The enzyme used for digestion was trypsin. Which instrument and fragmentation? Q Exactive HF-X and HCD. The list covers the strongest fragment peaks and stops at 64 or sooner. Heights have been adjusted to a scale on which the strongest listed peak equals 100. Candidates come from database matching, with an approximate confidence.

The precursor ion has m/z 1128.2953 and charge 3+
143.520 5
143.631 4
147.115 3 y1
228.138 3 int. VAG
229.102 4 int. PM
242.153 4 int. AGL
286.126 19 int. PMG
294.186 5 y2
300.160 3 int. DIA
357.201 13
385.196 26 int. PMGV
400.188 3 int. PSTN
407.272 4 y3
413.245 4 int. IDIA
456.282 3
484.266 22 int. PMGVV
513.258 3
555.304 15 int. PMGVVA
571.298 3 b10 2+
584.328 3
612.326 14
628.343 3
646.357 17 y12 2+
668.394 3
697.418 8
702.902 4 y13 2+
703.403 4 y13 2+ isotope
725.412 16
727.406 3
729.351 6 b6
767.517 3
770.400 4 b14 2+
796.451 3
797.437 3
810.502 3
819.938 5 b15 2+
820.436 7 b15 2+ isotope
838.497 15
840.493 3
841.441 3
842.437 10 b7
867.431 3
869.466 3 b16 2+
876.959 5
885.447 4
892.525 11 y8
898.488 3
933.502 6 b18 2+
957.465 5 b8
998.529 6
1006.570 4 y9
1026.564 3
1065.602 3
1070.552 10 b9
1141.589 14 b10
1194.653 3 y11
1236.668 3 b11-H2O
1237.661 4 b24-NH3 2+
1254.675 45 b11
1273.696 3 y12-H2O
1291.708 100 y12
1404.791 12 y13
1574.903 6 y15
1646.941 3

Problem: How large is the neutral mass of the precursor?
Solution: 3381.864 Da; that is (m/z − 1.00728) times 3.

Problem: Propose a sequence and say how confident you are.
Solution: DEENKIIDIAIPMGVVAGLIPSTNPTSTVIFK (confidence 99%)

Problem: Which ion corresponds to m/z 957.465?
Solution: Peak m/z 957.465 -> b8: the first 8 residues (DEENKIID), charge 1+.

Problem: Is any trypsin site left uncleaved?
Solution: Missed after K5; count 1.

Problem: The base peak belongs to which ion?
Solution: What appears at m/z 1291.708 is y12, namely the last 12 residues (PSTNPTSTVIFK), charge 1+.